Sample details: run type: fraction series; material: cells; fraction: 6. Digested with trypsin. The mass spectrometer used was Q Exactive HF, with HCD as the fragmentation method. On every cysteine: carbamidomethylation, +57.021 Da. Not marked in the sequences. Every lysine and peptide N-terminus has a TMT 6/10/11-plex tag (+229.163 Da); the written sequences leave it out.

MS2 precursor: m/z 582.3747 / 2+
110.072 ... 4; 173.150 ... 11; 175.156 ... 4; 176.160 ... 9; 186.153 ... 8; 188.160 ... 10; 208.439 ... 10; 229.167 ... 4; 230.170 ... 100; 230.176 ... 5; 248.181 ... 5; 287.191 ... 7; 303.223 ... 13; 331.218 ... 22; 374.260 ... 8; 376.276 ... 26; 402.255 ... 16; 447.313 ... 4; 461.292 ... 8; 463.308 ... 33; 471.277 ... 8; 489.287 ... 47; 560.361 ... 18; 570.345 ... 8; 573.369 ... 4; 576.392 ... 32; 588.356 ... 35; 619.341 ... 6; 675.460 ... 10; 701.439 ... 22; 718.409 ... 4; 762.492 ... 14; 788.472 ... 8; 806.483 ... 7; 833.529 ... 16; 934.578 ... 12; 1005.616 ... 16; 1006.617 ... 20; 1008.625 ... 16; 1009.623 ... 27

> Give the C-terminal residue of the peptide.
K (lysine).

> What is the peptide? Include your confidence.
TASVLSK
Confidence: very high

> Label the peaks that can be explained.
y1 +K (376.28), y2 +S (463.31), y3 +L (576.39), y4 +V (675.46), y5 +S (762.49), y6 +A (833.53), b1 +T (331.22), b2 +A (402.26), b3 +S (489.29), b4 +V (588.36), b5 +L (701.44), b6 +S (788.47), b3-H2O (471.28), b4-H2O (570.35), a1 (303.22), a2 (374.26), a3 (461.29), a4 (560.36), precursor-H2O^2 (573.37), tag ion (230.17)